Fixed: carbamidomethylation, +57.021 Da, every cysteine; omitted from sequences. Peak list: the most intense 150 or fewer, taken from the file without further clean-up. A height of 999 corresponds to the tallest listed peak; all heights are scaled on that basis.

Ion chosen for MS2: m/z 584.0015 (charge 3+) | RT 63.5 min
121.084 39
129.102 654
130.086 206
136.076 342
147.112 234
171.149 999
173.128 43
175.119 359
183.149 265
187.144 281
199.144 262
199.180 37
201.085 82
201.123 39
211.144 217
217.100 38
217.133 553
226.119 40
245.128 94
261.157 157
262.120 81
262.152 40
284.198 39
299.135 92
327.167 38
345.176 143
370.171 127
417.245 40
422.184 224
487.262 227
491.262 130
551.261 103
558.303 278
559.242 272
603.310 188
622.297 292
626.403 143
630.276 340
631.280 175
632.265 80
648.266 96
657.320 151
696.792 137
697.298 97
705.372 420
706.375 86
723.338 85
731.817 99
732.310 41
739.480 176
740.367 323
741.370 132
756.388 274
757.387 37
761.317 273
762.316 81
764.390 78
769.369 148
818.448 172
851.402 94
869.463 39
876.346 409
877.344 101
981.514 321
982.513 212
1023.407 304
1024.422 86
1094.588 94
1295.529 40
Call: VVSSLGLILQHGEGVNK (99%)
Molecular formula: C77H132N22O24 | Matched intensity: 34% | Backbone bonds with an ion: 8 of 16 | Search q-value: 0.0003 | Order not shown by the fragments: S3-L7, L9-Q10, G12-E13, G14-V15
Fragment ions: a2 = 171.149, y1-H2O = 129.102, y7 = 740.367, y9 = 981.514, b2 = 199.144, y1 = 147.112, y9 iso1 = 982.513, y1-NH3 = 130.086, y6 = 603.310, y2 = 261.157, SSLG internal = 345.176, y7 iso1 = 741.370, y9++ = 491.262, y8-NH3 = 851.402, y10 = 1094.588, y7-NH3 = 723.338, y4 = 417.245, LGL internal = 284.198
Another precursor seems to contribute: LPFPSNAFDMAHCSR, charge 3, m/z 583.93; its peaks: y1 = 175.119, b2 = 211.144, y2 = 262.152, y3 = 422.184, y4 = 559.242, y5 = 630.276, y6 = 761.317, y7 = 876.346, y8 = 1023.407, y11 = 1295.529

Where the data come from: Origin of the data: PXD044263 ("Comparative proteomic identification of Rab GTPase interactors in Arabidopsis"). The biological material was derived from Arabidopsis thaliana. The sample: strain: Col-0; material: roots; treatment: naphthyl acetic acid; dose: 5 µM; time: 3 days after treatment (17 days growth); medium: 0.3x Murashige and Skoog, 1% sucrose, liquid; extract: anti-GFP co-immunoprecipitation of crosslinked microsomes. The proteins were cleaved with trypsin. Mass spectrometer used: Q Exactive.